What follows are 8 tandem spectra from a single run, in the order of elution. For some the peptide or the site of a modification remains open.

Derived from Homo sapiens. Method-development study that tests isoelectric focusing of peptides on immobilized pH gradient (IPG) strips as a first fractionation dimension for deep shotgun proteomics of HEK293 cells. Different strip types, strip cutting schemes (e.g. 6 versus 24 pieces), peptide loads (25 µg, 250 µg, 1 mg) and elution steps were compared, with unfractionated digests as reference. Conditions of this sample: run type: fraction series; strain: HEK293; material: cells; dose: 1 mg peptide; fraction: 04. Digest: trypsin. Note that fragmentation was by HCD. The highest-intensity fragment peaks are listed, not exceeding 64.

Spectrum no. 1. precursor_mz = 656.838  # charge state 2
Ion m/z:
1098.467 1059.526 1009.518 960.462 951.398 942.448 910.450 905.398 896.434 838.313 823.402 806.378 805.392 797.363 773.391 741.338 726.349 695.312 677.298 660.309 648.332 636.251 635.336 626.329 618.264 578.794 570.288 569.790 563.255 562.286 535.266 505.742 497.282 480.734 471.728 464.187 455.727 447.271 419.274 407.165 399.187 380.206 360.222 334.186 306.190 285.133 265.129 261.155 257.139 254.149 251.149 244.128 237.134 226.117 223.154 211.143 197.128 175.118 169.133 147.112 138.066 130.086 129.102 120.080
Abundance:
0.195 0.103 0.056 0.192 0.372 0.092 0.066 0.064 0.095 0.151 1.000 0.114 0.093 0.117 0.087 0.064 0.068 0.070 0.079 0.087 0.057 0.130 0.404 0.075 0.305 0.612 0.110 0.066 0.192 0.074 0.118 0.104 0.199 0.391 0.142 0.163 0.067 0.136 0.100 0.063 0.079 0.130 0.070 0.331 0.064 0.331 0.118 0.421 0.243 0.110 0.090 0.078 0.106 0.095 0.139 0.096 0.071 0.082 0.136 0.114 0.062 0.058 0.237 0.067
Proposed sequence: [Carbamyl]-IPVHPNDHVNK (very strong, 99%)
Calculated mass: 1311.6684 Da; From protein: Fumarate hydratase, mitochondrial (FH, P07954); Measured neutral mass: 1311.661 Da
Marked peaks:
| m/z | ion |
|---|---|
| 147.11 | y1 |
| 261.16 | y2 |
| 360.22 | y3 |
| 497.28 | y4 |
| 726.35 | y6 |
| 823.40 | y7 |
| 960.46 | y8 |
| 480.73 | y8++ |
| 1059.53 | y9 |
| 578.79 | y10++ |
| 254.15 | b2 |
| 130.09 | y1-NH3 |
| 244.13 | y2-NH3 |
| 805.39 | y7-H2O |
| 806.38 | y7-NH3 |
| 942.45 | y8-H2O |
| 471.73 | y8-H2O++ |
| 569.79 | y10-H2O++ |
| 129.10 | a1 |
| 169.13 | int PV-CO |
| 197.13 | int PV |
| 237.13 | int VH |
| 334.19 | int PVH |
| 464.19 | int HPND |
| 563.26 | int PNDHV |
| 660.31 | int PVHPND |
| 677.30 | int PNDHVN |

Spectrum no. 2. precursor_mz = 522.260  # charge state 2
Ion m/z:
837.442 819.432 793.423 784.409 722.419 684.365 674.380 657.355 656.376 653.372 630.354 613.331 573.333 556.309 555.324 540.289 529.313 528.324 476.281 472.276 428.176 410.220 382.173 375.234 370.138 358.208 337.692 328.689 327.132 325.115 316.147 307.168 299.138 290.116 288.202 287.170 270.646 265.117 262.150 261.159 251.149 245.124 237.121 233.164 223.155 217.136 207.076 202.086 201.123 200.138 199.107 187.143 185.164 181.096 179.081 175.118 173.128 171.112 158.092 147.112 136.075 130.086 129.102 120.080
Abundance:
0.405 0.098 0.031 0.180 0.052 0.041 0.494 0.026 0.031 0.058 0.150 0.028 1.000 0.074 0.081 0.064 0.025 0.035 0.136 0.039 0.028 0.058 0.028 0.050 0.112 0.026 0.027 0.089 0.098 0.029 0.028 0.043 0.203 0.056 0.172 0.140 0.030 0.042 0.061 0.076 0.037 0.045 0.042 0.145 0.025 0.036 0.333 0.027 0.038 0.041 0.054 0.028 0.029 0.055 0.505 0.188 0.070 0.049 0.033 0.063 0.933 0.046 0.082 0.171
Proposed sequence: [Carbamyl]-YYTPTISR (very strong, 99%)
Calculated mass: 1042.5084 Da; From protein: Proteasome subunit beta type-2 (PSMB2, P49721); Measured neutral mass: 1042.505 Da
Marked peaks:
| m/z | ion |
|---|---|
| 175.12 | y1 |
| 262.15 | y2 |
| 375.23 | y3 |
| 476.28 | y4 |
| 573.33 | y5 |
| 287.17 | y5++ |
| 674.38 | y6 |
| 337.69 | y6++ |
| 837.44 | y7 |
| 207.08 | b1 |
| 370.14 | b2 |
| 158.09 | y1-NH3 |
| 245.12 | y2-NH3 |
| 358.21 | y3-NH3 |
| 555.32 | y5-H2O |
| 556.31 | y5-NH3 |
| 656.38 | y6-H2O |
| 657.36 | y6-NH3 |
| 328.69 | y6-H2O++ |
| 819.43 | y7-H2O |
| 410.22 | y7-H2O++ |
| 179.08 | a1 |
| 171.11 | int TP-CO |
| 173.13 | int IS-CO |
| 181.10 | int TP-H2O |
| 199.11 | int TP |
| 201.12 | int IS |
| 237.12 | int YT-CO |
| 265.12 | int YT |
| 136.08 | imm(Y) |

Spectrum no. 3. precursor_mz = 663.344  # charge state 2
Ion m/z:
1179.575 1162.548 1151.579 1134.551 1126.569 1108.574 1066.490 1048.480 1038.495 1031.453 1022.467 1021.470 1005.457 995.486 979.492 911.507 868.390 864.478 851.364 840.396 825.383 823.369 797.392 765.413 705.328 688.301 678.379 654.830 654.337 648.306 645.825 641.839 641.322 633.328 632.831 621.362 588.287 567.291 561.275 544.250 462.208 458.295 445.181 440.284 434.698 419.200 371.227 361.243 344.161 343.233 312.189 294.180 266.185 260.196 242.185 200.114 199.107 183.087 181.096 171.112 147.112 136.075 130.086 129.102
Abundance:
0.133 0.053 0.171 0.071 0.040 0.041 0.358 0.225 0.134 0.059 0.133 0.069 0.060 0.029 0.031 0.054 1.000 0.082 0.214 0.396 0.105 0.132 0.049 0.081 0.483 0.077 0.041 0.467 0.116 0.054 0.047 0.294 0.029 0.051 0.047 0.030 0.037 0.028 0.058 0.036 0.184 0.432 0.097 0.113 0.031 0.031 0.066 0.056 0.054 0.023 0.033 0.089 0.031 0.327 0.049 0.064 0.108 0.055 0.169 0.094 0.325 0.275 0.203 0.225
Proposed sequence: [Carbamyl]-RFDVSGYPTLK (weak, 50%); alternatively [Carbamyl]-RFDVSGYPTIK (weak, 50%)
I/L variants: identical fragment masses.
Measured neutral mass: 1324.673 Da
Marked peaks, assuming the first:
| m/z | ion |
|---|---|
| 147.11 | y1 |
| 260.20 | y2 |
| 361.24 | y3 |
| 458.30 | y4 |
| 621.36 | y5 |
| 678.38 | y6 |
| 765.41 | y7 |
| 864.48 | y8 |
| 1126.57 | y10 |
| 200.11 | b1 |
| 462.21 | b3 |
| 561.28 | b4 |
| 648.31 | b5 |
| 705.33 | b6 |
| 868.39 | b7 |
| 434.70 | b7++ |
| 1066.49 | b9 |
| 1179.58 | b10 |
| 129.10 | y1-H2O |
| 130.09 | y1-NH3 |
| 242.19 | y2-H2O |
| 343.23 | y3-H2O |
| 440.28 | y4-H2O |
| 445.18 | b3-NH3 |
| 544.25 | b4-NH3 |
| 688.30 | b6-NH3 |
| 344.16 | b6-H2O++ |
| 851.36 | b7-NH3 |
| 1048.48 | b9-H2O |
| 1162.55 | b10-NH3 |
| 840.40 | a7 |
| 1038.50 | a9 |
| 1151.58 | a10 |
| 654.34 | parent-H2O++ |
| 654.83 | parent-NH3++ |
| 171.11 | int PT-CO |
| 181.10 | int PT-H2O |
| 199.11 | int PT |
| 294.18 | int PTL-H2O |
| 312.19 | int PTL |
| 136.08 | imm(Y) |

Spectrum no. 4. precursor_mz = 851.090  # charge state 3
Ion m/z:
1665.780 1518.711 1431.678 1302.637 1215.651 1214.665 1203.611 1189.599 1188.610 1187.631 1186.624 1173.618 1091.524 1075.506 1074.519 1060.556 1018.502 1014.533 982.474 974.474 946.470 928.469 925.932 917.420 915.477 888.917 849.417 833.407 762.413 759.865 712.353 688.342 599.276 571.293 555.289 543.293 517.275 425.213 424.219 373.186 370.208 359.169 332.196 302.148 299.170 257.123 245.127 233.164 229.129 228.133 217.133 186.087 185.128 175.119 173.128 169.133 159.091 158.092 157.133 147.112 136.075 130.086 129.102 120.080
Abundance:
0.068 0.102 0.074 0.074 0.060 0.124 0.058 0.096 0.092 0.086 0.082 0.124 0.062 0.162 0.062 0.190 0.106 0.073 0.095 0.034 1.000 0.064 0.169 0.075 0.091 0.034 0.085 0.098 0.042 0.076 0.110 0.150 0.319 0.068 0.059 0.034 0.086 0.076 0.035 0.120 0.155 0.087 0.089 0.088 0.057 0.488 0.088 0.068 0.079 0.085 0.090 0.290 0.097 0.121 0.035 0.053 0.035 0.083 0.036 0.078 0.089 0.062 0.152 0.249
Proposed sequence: NAALFALGQFSENLQ[Deamidated]PHISSYSR (moderate, 70%); alternatively NAALFALGQFSEN[Deamidated]LQPHISSYSR (very weak, 25%)
The doubt is over which residue is modified.
From protein: Importin-4 (IPO4, Q8TEX9); Measured neutral mass: 2550.248 Da
Marked peaks, assuming the first:
| m/z | ion |
|---|---|
| 175.12 | y1 |
| 425.21 | y3 |
| 599.28 | y5 |
| 712.35 | y6 |
| 849.42 | y7 |
| 946.47 | y8 |
| 1075.51 | y9 |
| 1302.64 | y11 |
| 1431.68 | y12 |
| 1518.71 | y13 |
| 759.87 | y13++ |
| 1665.78 | y14 |
| 925.93 | y16++ |
| 982.47 | y17++ |
| 1091.52 | y19++ |
| 186.09 | b2 |
| 257.12 | b3 |
| 370.21 | b4 |
| 517.28 | b5 |
| 888.92 | y15-NH3++ |
| 917.42 | y16-NH3++ |
| 158.09 | a2 |
| 229.13 | a3 |
| 157.13 | int AL-CO |
| 185.13 | int AL |
| 228.13 | int NL |
| 299.17 | int LGQ |
| 332.20 | int ALF |
| 120.08 | imm(F) |
| 136.08 | imm(Y) |

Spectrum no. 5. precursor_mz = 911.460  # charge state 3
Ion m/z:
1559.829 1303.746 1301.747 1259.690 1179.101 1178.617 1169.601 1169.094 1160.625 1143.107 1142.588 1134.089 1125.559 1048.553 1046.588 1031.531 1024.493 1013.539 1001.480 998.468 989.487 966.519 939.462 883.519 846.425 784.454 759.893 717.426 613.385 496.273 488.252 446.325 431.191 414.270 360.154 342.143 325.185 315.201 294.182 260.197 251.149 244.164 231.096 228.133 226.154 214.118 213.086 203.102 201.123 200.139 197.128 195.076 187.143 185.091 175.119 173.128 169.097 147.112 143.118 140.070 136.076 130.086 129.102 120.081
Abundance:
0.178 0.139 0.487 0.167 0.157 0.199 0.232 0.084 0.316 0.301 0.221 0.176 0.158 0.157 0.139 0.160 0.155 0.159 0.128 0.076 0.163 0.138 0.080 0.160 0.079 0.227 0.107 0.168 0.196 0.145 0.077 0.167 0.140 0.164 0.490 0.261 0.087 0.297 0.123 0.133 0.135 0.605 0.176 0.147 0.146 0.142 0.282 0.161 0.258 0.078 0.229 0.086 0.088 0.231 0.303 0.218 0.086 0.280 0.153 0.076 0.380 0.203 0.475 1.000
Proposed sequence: ETFASTASQLHSNVVNYVQ[Deamidated]QIVAPK (weak, 60%); alternatively ETFASTASQLHSNVVNYVQQ[Deamidated]IVAPK (weak, 40%)
The doubt is over which residue is modified.
From protein: Aminopeptidase B (RNPEP, Q9H4A4); Measured neutral mass: 2731.358 Da
Marked peaks, assuming the first:
| m/z | ion |
|---|---|
| 147.11 | y1 |
| 244.16 | y2 |
| 315.20 | y3 |
| 414.27 | y4 |
| 784.45 | y7 |
| 883.52 | y8 |
| 1046.59 | y9 |
| 1160.63 | y10 |
| 1259.69 | y11 |
| 1559.83 | y14 |
| 1048.55 | y19++ |
| 1142.59 | y21++ |
| 231.10 | b2 |
| 129.10 | y1-H2O |
| 130.09 | y1-NH3 |
| 226.15 | y2-H2O |
| 1134.09 | y21-NH3++ |
| 1169.60 | y22-NH3++ |
| 213.09 | b2-H2O |
| 360.15 | b3-H2O |
| 431.19 | b4-H2O |
| 203.10 | a2 |
| 169.10 | int AP |
| 214.12 | int NV |
| 251.15 | int LH |
| 120.08 | imm(F) |
| 136.08 | imm(Y) |

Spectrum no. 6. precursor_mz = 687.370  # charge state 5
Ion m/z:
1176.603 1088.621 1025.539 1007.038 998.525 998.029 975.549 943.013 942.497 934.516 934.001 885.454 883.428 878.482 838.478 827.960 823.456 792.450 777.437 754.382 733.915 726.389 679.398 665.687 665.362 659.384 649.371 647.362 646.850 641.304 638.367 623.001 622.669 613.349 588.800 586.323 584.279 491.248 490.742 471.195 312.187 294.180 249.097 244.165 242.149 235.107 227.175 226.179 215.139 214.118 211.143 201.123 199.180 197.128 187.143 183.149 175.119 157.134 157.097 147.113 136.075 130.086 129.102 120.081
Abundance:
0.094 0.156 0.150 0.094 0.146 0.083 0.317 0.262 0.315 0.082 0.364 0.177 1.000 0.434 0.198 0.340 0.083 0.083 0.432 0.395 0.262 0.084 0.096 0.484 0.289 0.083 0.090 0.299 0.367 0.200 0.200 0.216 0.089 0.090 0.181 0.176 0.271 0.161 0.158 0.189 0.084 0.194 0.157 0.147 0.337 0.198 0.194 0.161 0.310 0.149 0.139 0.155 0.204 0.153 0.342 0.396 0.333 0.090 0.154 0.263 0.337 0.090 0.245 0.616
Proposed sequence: DFAHLGLEPITLLQQ[Deamidated]TTSGLAHLHSLNIVHR (weak, 50%); alternatively DFAHLGLEPITLLQ[Deamidated]QTTSGLAHLHSLNIVHR (weak, 45%)
The doubt is over which residue is modified.
From protein: Serine/threonine-protein kinase/endoribonuclease IRE1 (ERN1, O75460); Measured neutral mass: 3431.814 Da
Marked peaks, assuming the first:
| m/z | ion |
|---|---|
| 175.12 | y1 |
| 638.37 | y5 |
| 838.48 | y7 |
| 975.55 | y8 |
| 1088.62 | y9 |
| 613.35 | y10++ |
| 733.92 | y13++ |
| 777.44 | y14++ |
| 827.96 | y15++ |
| 878.48 | y16++ |
| 943.01 | y17++ |
| 1007.04 | y18++ |
| 471.20 | b4 |
| 584.28 | b5 |
| 641.30 | b6 |
| 754.38 | b7 |
| 883.43 | b8 |
| 490.74 | b9++ |
| 934.00 | y17-H2O++ |
| 998.03 | y18-H2O++ |
| 998.53 | y18-NH3++ |
| 1176.60 | b11-H2O |
| 588.80 | b11-H2O++ |
| 235.11 | a2 |
| 726.39 | a7 |
| 183.15 | int PI-CO |
| 187.14 | int IT-CO |
| 197.13 | int IT-H2O |
| 199.18 | int LL-CO |
| 201.12 | int SL |
| 211.14 | int PI |
| 215.14 | int IT |
| 227.18 | int LL |
| 242.15 | int LQ |
| 120.08 | imm(F) |

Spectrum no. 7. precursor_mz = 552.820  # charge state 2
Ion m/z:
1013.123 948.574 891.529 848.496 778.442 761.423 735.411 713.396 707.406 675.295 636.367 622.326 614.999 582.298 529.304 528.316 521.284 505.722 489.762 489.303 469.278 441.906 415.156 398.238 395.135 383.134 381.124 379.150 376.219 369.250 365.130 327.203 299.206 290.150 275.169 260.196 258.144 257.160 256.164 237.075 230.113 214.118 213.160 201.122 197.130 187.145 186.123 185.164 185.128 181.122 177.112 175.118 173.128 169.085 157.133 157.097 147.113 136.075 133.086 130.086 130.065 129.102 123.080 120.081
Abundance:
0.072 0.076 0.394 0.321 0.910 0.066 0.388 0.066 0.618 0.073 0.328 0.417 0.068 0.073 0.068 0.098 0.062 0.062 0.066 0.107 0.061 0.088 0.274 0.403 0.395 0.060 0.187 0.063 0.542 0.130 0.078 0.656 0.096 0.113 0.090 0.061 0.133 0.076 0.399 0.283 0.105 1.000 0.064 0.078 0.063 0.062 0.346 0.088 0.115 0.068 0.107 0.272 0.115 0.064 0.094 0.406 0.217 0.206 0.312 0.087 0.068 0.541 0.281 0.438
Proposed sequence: [Carbamyl]-GILAAFLTQK (very strong, 99%)
Calculated mass: 1103.6339 Da; From protein: UDP-glucose:glycoprotein glucosyltransferase 2 (UGGT2, Q9NYU1); Measured neutral mass: 1103.625 Da
Marked peaks:
| m/z | ion |
|---|---|
| 147.11 | y1 |
| 275.17 | y2 |
| 376.22 | y3 |
| 489.30 | y4 |
| 636.37 | y5 |
| 707.41 | y6 |
| 778.44 | y7 |
| 891.53 | y8 |
| 214.12 | b2 |
| 327.20 | b3 |
| 398.24 | b4 |
| 469.28 | b5 |
| 129.10 | y1-H2O |
| 130.09 | y1-NH3 |
| 257.16 | y2-H2O |
| 258.14 | y2-NH3 |
| 761.42 | y7-NH3 |
| 186.12 | a2 |
| 299.21 | a3 |
| 157.13 | int LA-CO |
| 185.13 | int LA |
| 230.11 | int TQ |
| 256.16 | int LAA |
| 290.15 | int AAF |
| 369.25 | int ILAA |
| 120.08 | imm(F) |

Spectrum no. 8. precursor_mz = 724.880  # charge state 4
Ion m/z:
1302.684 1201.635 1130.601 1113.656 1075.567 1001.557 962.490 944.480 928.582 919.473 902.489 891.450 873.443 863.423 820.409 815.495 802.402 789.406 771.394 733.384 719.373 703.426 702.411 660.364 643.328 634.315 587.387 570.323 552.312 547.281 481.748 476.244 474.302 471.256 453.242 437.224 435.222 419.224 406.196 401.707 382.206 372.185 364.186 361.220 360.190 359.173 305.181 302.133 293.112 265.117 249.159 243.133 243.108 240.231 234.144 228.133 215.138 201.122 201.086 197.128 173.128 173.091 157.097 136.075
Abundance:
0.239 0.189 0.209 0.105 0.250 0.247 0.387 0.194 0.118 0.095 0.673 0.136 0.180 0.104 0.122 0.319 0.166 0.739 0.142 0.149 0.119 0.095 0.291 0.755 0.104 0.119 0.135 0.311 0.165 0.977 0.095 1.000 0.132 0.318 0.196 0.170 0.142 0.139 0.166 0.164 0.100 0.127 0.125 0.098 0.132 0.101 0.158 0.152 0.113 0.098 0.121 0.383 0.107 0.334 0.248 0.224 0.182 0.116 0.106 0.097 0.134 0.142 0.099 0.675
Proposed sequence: VGATAAVYSAAILEYLTAEVLELAGNASK via the M+1 peak (strong, 90%)
Calculated mass: 2894.5277 Da; Measured neutral mass: 2895.491 Da (M+1 peak)
Marked peaks:
| m/z | ion |
|---|---|
| 234.14 | y2 |
| 305.18 | y3 |
| 419.22 | y4 |
| 476.24 | y5 |
| 547.28 | y6 |
| 660.36 | y7 |
| 789.41 | y8 |
| 902.49 | y9 |
| 1001.56 | y10 |
| 1130.60 | y11 |
| 1201.64 | y12 |
| 1302.68 | y13 |
| 157.10 | b2 |
| 228.13 | b3 |
| 471.26 | b6 |
| 570.32 | b7 |
| 733.38 | b8 |
| 820.41 | b9 |
| 891.45 | b10 |
| 962.49 | b11 |
| 1075.57 | b12 |
| 771.39 | y8-H2O |
| 643.33 | y13-NH3++ |
| 382.21 | b5-H2O |
| 453.24 | b6-H2O |
| 552.31 | b7-H2O |
| 802.40 | b9-H2O |
| 873.44 | b10-H2O |
| 944.48 | b11-H2O |
| 173.09 | int AT |
| 197.13 | int LT-H2O |
| 201.09 | int AE |
| 215.14 | int LT |
| 243.11 | int AGN |
| 243.13 | int LE |
| 265.12 | int EY-CO |
| 293.11 | int EY |
| 302.13 | int TAE |
| 406.20 | int LEY |
| 136.08 | imm(Y) |